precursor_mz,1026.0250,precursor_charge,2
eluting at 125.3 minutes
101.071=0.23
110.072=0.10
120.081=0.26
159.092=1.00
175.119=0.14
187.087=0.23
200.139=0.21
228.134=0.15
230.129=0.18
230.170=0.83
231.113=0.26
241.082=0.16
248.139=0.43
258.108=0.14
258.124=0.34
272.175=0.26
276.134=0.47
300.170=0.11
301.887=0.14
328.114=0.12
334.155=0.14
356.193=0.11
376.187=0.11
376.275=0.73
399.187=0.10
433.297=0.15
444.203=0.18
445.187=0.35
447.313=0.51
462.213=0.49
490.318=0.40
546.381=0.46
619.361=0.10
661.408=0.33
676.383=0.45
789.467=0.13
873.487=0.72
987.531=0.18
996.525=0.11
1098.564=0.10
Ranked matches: {"QFWIFDVQNPDDVAK[+229.1629]": "secure"}
PTMs: a TMT 6/10/11-plex tag on K15 | Chemical formula: C93[13C]4H140N21[15N]O27 | Monoisotopic mass: 2050.0363 Da | Precursor error: -0.4 ppm | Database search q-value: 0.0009 | Source protein: Platelet glycoprotein 4 (Cd36, Q08857) | Protein positions: 64-78 | Neutral mass: 2050.035 Da
Peak identities:
101.071=0.23 a1
110.072=0.10 ?
120.081=0.26 F immonium
159.092=1.00 W immonium
175.119=0.14 ?
187.087=0.23 ?
200.139=0.21 internal-VQ-CO
228.134=0.15 internal-VQ
230.129=0.18 ?
230.170=0.83 cleaved tag
231.113=0.26 ?
241.082=0.16 ?
248.139=0.43 a2
258.108=0.14 ?
258.124=0.34 b2-H2O
272.175=0.26 internal-WI-CO
276.134=0.47 b2
300.170=0.11 internal-WI
301.887=0.14 ?
328.114=0.12 internal-PDD
334.155=0.14 internal-FW
356.193=0.11 ?
376.187=0.11 internal-IFD
376.275=0.73 y1
399.187=0.10 ?
433.297=0.15 ?
444.203=0.18 b3-H2O
445.187=0.35 b3-NH3
447.313=0.51 y2
462.213=0.49 b3
490.318=0.40 ?
546.381=0.46 y3
619.361=0.10 ?
661.408=0.33 y4
676.383=0.45 ?
789.467=0.13 ?
873.487=0.72 y6
987.531=0.18 y7
996.525=0.11 ?
1098.564=0.10 y8-NH3

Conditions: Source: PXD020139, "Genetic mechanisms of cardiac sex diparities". The sample is from Mus musculus. The study examines sex differences in mouse heart proteomes across the genetically diverse Collaborative Cross founder strains, in four core genotypes mice separating hormonal from chromosomal effects, and in embryonic day 9.5 hearts. Adult hearts were quantified with TMT 10-plex sets mixing sexes and strains or genotypes; embryonic hearts were analysed label-free. Conditions of this sample: material: heart; mixed conditions: sexes and strains or genotypes in one TMT set; fraction: 3. Protein cleavage by trypsin. Mass spectrometer Q Exactive HF, fragmentation HCD.